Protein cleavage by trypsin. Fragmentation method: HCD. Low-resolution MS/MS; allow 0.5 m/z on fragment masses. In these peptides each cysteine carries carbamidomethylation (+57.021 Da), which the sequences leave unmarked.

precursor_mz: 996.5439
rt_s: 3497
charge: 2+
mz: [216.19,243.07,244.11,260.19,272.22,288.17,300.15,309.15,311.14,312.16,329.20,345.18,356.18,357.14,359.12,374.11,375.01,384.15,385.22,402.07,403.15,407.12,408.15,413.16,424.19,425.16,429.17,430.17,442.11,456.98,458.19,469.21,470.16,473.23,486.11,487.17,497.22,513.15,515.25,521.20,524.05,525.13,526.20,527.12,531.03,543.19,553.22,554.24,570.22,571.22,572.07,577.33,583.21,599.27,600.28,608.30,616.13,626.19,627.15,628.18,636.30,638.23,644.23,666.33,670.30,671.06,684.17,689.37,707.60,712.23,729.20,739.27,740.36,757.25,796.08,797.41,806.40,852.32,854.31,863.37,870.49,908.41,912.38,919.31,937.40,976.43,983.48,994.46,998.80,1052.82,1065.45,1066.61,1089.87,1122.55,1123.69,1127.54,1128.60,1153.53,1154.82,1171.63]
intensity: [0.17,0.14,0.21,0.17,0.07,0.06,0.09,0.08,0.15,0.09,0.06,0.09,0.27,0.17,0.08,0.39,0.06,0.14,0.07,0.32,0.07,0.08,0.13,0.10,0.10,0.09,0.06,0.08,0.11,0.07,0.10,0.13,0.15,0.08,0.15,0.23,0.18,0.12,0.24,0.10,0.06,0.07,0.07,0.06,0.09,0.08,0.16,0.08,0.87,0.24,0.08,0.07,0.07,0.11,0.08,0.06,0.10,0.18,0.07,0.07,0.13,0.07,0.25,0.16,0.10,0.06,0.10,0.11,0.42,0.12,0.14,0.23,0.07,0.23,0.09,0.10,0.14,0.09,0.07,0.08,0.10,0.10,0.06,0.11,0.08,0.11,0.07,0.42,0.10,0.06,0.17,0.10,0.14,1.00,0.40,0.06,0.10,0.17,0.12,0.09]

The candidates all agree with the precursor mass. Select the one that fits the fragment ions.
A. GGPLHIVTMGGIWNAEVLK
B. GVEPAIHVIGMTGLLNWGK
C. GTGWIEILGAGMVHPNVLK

C

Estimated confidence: very high
Matched peaks: y11 = 1122.55, y5 = 570.22, y6 = 707.60, y9 = 994.46, y11 M+1 = 1123.69, a4 = 374.11, b4 = 402.07, b6 = 644.23, b5 = 515.25, y5 M+1 = 571.22, a5 = 487.17, b7 = 757.25, b6-H2O = 626.19, b5-H2O = 497.22, y10 = 1065.45, y2 = 260.19, b3 = 216.19, b4-H2O = 384.15, y2-NH3 = 243.07, y7 = 806.40, y6-H2O = 689.37, y10 M+1 = 1066.61, b8 = 870.49, b8-H2O = 852.32, y15(2+) = 796.08, y4 = 473.23, y3 = 359.12, y8 = 937.40, b6-H2O M+1 = 627.15, b4 M+1 = 403.15